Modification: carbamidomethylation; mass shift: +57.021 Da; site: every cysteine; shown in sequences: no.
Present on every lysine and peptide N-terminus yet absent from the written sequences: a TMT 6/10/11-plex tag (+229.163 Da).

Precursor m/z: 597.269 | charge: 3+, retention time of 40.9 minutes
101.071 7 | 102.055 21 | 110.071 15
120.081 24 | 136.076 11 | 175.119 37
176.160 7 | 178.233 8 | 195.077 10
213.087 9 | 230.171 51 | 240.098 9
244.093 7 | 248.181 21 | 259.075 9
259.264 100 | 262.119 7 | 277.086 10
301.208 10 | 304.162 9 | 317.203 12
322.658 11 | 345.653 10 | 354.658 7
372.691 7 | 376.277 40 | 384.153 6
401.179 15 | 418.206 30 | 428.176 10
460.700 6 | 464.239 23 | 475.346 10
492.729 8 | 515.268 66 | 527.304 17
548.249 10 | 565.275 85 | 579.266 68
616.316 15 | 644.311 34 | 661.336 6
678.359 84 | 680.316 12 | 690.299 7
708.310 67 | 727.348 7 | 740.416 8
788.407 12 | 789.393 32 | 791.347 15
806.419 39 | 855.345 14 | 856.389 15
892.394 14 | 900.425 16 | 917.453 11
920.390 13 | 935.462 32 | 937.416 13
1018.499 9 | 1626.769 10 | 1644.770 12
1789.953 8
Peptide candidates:
  SM[Oxidation]DEM[Oxidation]EQLFNER (0.99)
Modified residues: oxidation on M2 and oxidation on M5 | Explained intensity: 66% | Bonds covered: 11 of 11 | Source protein: Shikimate kinase (aroK, P37944) | Position in protein: 136-147 | Order not fixed by the main ion series: none
Fragment assignments: [(101.071, "Imm-Q"), (102.055, "Imm-E"), (120.081, "Imm-F"), (175.119, "y1"), (230.171, "intact tag"), (244.093, "internal NE"), (259.075, "internal EM[Oxidation]-H2O"), (262.119, "internal FN"), (277.086, "internal EM[Oxidation]"), (304.162, "y2"), (317.203, "b1"), (401.179, "y3-NH3"), (418.206, "y3"), (464.239, "b2"), (515.268, "b3-CH4SO"), (548.249, "y4-NH3"), (565.275, "y4"), (579.266, "b3"), (644.311, "b4-CH4SO"), (661.336, "y5-NH3"), (678.359, "y5"), (680.316, "a4"), (690.299, "b4-H2O"), (708.310, "b4"), (788.407, "y6-H2O"), (789.393, "y6-NH3"), (791.347, "b5-CH4SO"), (806.419, "y6"), (855.345, "b5"), (917.453, "y7-H2O"), (920.390, "b6-CH4SO"), (935.462, "y7"), (1018.499, "y8-CH4SO")]

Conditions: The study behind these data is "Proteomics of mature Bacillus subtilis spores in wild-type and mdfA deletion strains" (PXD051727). Organism: Bacillus subtilis PY79. Recorded for this sample: strain: PY79; material: mature spores; extract: high pH reversed-phase peptide fraction; fraction: 1. Digestion of the proteins employed trypsin. The mass spectrometer used for acquisition was Orbitrap Fusion.